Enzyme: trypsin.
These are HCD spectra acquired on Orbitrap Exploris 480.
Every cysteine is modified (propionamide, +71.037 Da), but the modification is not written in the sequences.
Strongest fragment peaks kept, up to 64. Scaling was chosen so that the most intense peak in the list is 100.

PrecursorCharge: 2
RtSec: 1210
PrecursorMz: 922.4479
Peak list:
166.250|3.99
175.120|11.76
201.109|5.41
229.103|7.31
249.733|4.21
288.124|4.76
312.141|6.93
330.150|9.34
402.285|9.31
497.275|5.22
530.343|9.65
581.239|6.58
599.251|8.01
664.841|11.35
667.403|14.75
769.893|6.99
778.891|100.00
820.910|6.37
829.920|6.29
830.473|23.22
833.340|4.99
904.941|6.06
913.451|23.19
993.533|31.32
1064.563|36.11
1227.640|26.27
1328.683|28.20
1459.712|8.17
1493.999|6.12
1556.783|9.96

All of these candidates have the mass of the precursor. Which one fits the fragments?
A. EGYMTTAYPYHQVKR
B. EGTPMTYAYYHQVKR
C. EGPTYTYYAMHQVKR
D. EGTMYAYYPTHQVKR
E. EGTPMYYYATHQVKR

Final answer: B, EGTPMTYAYYHQVKR. Totals of matched b and y ions: 5 for A, 15 for B, 5 for C, 7 for D and 10 for E.

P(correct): 0.99
Fragment assignments:
- 175.120: y1
- 201.109: int(PM-CO)
- 229.103: int(PM)
- 288.124: b3
- 312.141: int(TPM-H2O)
- 330.150: int(TPM)
- 402.285: y3
- 497.275: y7^2
- 530.343: y4
- 599.251: b6-H2O
- 664.841: y10^2
- 667.403: y5
- 769.893: y12-H2O^2
- 778.891: y12^2
- 820.910: y13-NH3^2
- 830.473: y6
- 833.340: b8-H2O
- 913.451: precursor-H2O^2
- 993.533: y7
- 1064.563: y8
- 1227.640: y9
- 1328.683: y10
- 1459.712: y11
- 1556.783: y12